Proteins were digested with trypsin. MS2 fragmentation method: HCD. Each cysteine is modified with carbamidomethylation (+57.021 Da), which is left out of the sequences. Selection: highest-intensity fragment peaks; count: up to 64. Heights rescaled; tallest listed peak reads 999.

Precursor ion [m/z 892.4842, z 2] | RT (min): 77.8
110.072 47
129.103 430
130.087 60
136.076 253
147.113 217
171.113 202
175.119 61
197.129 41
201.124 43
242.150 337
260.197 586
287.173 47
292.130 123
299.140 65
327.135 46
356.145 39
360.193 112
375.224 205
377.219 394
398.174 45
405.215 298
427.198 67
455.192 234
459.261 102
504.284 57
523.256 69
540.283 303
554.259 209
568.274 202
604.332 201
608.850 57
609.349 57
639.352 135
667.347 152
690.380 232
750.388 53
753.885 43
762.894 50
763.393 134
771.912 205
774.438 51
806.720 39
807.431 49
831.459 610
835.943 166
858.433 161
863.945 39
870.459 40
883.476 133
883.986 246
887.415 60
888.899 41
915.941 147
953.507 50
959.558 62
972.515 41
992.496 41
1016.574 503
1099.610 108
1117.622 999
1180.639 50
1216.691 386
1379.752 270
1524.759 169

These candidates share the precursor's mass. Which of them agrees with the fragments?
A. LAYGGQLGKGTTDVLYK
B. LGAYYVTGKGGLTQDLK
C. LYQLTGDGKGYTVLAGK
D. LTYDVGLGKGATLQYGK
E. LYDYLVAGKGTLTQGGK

LGAYYVTGKGGLTQDLK, option B. Counting the matched b and y ions gives 5 for A, 25 for B, 5 for C, 2 for D and 2 for E.

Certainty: 99%
Peak assignments: 129.103: y1-18; 130.087: y1-17; 136.076: imm. Y; 147.113: y1; 171.113: b2; 201.124: int VT; 242.150: b3; 260.197: y2; 287.173: int TGK; 292.130: int GAY; 299.140: int YY-28; 327.135: int YY; 375.224: y3; 377.219: a4; 398.174: int AYY; 405.215: b4; 455.192: int GAYY; 540.283: a5; 568.274: b5; 604.332: y5; 608.850: y12(2+); 609.349: y12(2+) M+1; 639.352: a6; 667.347: b6; 690.380: y13(2+); 750.388: b7-18; 753.885: b15-18(2+); 762.894: b15(2+); 763.393: y14-17(2+); 771.912: y14(2+); 774.438: y7; 807.431: y15(2+); 831.459: y8; 835.943: y16(2+); 883.476: prec-18(2+); 953.507: b9; 959.558: y9; 1016.574: y10; 1099.610: y11-18; 1117.622: y11; 1180.639: b12; 1216.691: y12; 1379.752: y13; 1524.759: b15